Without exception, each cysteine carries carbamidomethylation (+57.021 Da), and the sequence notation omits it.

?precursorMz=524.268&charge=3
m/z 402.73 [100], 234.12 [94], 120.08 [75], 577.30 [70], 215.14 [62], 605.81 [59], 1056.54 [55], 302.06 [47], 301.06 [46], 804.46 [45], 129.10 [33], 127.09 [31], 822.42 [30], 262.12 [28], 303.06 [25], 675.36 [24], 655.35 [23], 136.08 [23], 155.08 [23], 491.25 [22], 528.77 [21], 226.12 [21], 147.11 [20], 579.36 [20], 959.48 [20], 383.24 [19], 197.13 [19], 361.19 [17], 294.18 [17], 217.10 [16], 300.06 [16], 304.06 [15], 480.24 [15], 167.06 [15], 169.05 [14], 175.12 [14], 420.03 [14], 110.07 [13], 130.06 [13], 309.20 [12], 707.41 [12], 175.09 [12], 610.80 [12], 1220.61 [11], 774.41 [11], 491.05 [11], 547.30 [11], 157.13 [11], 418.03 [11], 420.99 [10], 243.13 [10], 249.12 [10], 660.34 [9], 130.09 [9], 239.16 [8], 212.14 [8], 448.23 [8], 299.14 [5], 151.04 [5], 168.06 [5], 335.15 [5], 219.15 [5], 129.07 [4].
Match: NFVGPPHFQVICR - confident
Calculated mass: 1569.7875 Da
Explained intensity: 43%
Backbone bonds with an ion: 11 of 12
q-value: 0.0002
Source protein: Cytoplasmic FMR1-interacting protein 1 (CYFIP1, Q7L576)
Position in protein: 907-919
Neutral mass: 1569.782 Da
Marked peaks:
m/z 402.73 [100] ?, 234.12 [94] a2+, 120.08 [75] F immonium, 577.30 [70] y9++, 215.14 [62] ?, 605.81 [59] y10++, 1056.54 [55] y8+, 302.06 [47] ?, 301.06 [46] ?, 804.46 [45] ?, 129.10 [33] ?, 127.09 [31] internal GP-CO, 822.42 [30] y6+, 262.12 [28] b2+, 303.06 [25] ?, 675.36 [24] y5+, 655.35 [23] y11++, 136.08 [23] ?, 155.08 [23] internal GP, 491.25 [22] ?, 528.77 [21] y8++, 226.12 [21] ?, 147.11 [20] ?, 579.36 [20] ?, 959.48 [20] y7+, 383.24 [19] ?, 197.13 [19] ?, 361.19 [17] b3+, 294.18 [17] ?, 217.10 [16] ?, 300.06 [16] ?, 304.06 [15] ?, 480.24 [15] ?, 167.06 [15] ?, 169.05 [14] ?, 175.12 [14] y1+, 420.03 [14] ?, 110.07 [13] H immonium, 130.06 [13] ?, 309.20 [12] ?, 707.41 [12] ?, 175.09 [12] ?, 610.80 [12] ?, 1220.61 [11] ?, 774.41 [11] ?, 491.05 [11] ?, 547.30 [11] y4+, 157.13 [11] ?, 418.03 [11] ?, 420.99 [10] ?, 243.13 [10] ?, 249.12 [10] ?, 660.34 [9] ?, 130.09 [9] ?, 239.16 [8] ?, 212.14 [8] ?, 448.23 [8] y3+, 299.14 [5] ?, 151.04 [5] ?, 168.06 [5] ?, 335.15 [5] y2+, 219.15 [5] ?, 129.07 [4] ?.

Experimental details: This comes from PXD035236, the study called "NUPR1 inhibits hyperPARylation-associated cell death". Organism(s): Homo sapiens. Conditions of this sample: strain: MiaPaCa-2; material: cell lysate immunoprecipitate; treatment: control (complete DMEM); time: 24 h; extract: anti-GFP immunoprecipitation (GFP-Trap). The protease used was trypsin. The mass spectrometer used was Q Exactive Plus, with HCD as the fragmentation method.